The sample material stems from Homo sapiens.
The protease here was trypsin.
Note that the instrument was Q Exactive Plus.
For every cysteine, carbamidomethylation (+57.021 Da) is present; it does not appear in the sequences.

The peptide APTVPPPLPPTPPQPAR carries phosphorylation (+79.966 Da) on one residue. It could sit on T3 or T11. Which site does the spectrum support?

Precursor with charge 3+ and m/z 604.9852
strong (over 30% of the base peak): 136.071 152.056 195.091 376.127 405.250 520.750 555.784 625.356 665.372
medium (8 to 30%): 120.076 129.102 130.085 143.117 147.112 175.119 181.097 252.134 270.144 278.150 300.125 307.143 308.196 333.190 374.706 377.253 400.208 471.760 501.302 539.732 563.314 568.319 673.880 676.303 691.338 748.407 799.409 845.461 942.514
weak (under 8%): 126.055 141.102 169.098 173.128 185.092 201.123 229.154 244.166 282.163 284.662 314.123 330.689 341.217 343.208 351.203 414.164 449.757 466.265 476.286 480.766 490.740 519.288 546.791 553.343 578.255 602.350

b3 at 270.144, y9 2+ at 520.750 and b6 at 563.314: consistent with T11, not with T3. It is on T11, making the peptide APTVPPPLPPT[Phospho]PPQPAR.

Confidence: 99%
Identified fragments:
141.102,a2
169.098,b2
173.128,int(TV-CO)
175.119,y1
201.123,int(TV)
252.134,b3-H2O
270.144,b3
284.662,y5 2+
308.196,int(PPL)
333.190,y6 2+
343.208,y3
351.203,b4-H2O
374.706,y7-H3PO4 2+
376.127,int(PPT[Phospho])
405.250,int(PPPL)
466.265,b5
471.760,y9-H3PO4 2+
520.750,y9 2+
563.314,b6
568.319,y5
625.356,y12-H3PO4 2+
665.372,y6
673.880,y13-H3PO4 2+
748.407,y7-H3PO4
845.461,y8-H3PO4
942.514,y9-H3PO4